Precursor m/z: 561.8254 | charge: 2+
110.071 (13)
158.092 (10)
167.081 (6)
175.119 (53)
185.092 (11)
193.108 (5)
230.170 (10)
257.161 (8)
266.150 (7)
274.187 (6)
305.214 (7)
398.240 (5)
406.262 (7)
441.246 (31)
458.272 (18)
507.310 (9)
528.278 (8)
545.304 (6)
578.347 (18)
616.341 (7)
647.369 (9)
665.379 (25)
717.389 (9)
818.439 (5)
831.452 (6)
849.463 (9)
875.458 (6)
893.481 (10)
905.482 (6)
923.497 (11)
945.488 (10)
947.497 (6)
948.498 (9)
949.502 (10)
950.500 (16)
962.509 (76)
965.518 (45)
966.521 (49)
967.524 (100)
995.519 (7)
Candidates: {"(tmtpro)-TTASPSVR": 0.99}
PTMs: a TMTpro tag on the N-terminus; Monoisotopic mass: 1121.6365 Da; Error: -0.2 ppm; Share of listed intensity explained: 37%; Bonds covered: 6 of 7; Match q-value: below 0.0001; Order not shown by the fragments: P5-S6
Ions assigned:
110.071 (13) [unknown]
158.092 (10) [y1-NH3]
167.081 (6) [unknown]
175.119 (53) [y1]
185.092 (11) [unknown]
193.108 (5) [unknown]
230.170 (10) [unknown]
257.161 (8) [y2-NH3]
266.150 (7) [unknown]
274.187 (6) [y2]
305.214 (7) [intact tag]
398.240 (5) [unknown]
406.262 (7) [b1]
441.246 (31) [y4-NH3]
458.272 (18) [y4]
507.310 (9) [b2]
528.278 (8) [y5-NH3]
545.304 (6) [y5]
578.347 (18) [b3]
616.341 (7) [y6]
647.369 (9) [b4-H2O]
665.379 (25) [b4]
717.389 (9) [y7]
818.439 (5) [unknown]
831.452 (6) [b6-H2O]
849.463 (9) [b6]
875.458 (6) [unknown]
893.481 (10) [unknown]
905.482 (6) [unknown]
923.497 (11) [unknown]
945.488 (10) [unknown]
947.497 (6) [unknown]
948.498 (9) [unknown]
949.502 (10) [unknown]
950.500 (16) [unknown]
962.509 (76) [unknown]
965.518 (45) [unknown]
966.521 (49) [unknown]
967.524 (100) [unknown]
995.519 (7) [unknown]

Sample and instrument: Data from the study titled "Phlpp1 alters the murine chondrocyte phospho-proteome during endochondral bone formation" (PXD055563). Sample organism: Mus musculus. Conditions of this sample: material: chondrocytes; extract: total protein (unenriched); fraction: 09. The sample was digested using trypsin. Run on Orbitrap Fusion Lumos.